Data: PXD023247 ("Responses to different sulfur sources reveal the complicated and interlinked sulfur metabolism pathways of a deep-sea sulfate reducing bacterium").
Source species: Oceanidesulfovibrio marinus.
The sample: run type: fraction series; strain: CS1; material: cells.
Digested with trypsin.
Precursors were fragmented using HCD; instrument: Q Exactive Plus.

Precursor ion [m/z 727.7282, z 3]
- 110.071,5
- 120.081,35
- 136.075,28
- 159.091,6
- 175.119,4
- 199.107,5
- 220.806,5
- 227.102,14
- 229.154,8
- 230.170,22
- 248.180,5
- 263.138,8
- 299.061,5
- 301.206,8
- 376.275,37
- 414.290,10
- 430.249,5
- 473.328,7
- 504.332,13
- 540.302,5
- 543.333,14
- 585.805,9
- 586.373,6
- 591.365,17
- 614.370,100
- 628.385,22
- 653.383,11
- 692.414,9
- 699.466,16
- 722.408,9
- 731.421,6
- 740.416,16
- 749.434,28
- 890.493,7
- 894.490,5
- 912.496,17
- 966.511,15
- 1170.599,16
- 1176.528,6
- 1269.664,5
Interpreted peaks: 376.275: y(1)+ | 504.332: y(2)+ | 591.365: y(3)+ | 692.414: y(4)+ | 749.434: y(5)+ | 912.496: y(6)+ | 540.302: b(2)+ | 653.383: b(3)+ | 740.416: b(4)+ | 966.511: b(6)+ | 1170.599: b(8)+ | 1269.664: b(9)+ | 731.421: y(5)-H2O+ | 894.490: y(6)-H2O+ | 722.408: b(4)-H2O+ | 199.107: internal PE-CO | 227.102: internal PE | 263.138: internal VY | 120.081: Imm-F | 136.075: Imm-Y | 230.170: cleaved tag
Interpretation: (tmt)-FYISPEFGVYGTSQK(tmt) [99%]
Modifications: a TMT 6/10/11-plex tag on the N-terminus and a TMT 6/10/11-plex tag on K15
Calculated mass: 2180.1560 Da
Explained intensity: 56%
Bonds covered: 11 of 14
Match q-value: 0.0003
Protein: Porin family protein (DQK91_12955, A0A6P1ZGC4)
Position in protein: 31-45
Order taken from the database: F1-Y2, P5-E6, F7-G8